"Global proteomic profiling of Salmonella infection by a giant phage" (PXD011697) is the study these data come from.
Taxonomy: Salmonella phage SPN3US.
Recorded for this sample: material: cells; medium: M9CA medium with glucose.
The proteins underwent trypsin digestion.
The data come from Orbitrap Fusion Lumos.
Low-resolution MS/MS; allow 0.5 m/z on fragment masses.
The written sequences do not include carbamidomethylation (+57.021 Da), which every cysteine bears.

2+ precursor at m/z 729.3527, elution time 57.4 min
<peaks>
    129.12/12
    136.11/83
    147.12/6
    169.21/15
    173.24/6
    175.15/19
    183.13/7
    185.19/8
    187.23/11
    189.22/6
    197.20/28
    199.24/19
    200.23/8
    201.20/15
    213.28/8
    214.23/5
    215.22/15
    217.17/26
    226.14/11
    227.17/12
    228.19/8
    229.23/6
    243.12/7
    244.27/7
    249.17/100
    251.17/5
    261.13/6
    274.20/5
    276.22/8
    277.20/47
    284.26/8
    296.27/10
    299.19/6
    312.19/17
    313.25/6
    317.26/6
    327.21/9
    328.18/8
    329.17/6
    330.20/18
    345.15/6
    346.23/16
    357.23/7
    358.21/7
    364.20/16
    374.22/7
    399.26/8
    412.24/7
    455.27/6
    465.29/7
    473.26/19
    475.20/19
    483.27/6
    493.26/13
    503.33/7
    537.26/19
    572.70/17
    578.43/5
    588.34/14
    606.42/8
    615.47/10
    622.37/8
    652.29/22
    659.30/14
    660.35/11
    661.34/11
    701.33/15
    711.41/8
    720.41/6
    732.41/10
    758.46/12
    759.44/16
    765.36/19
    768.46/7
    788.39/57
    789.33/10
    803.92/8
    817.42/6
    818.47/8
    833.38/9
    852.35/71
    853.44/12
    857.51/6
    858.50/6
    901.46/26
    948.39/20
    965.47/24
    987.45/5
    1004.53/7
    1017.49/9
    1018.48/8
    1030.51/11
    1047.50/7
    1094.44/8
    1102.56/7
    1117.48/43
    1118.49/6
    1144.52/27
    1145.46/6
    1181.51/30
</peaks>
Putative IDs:
  YLSEISLDNM(ox)TR - 99%
PTMs: oxidation on M10; Chemical formula: C61H100N16O23S; Explained intensity: 39%; Bonds covered: 9 of 11; Neutral mass: 1456.691 Da; Order not shown by the fragments: Y1-L2, N9-M10
Assigned peaks: 175.15 y1; 249.17 a2; 276.22 y2; 277.20 b2; 346.23 b3-H2O; 364.20 b3; 465.29 a4; 475.20 b4-H2O; 483.27 y8^2+; 493.26 b4; 537.26 y4; 578.43 a5; 588.34 b5-H2O; 606.42 b5; 652.29 y5; 720.41 precursor-H2O^2+; 765.36 y6; 788.39 b7-H2O; 789.33 b7-H2O iso1; 852.35 y7; 853.44 y7 iso1; 965.47 y8; 1017.49 b9-H2O; 1094.44 y9; 1181.51 y10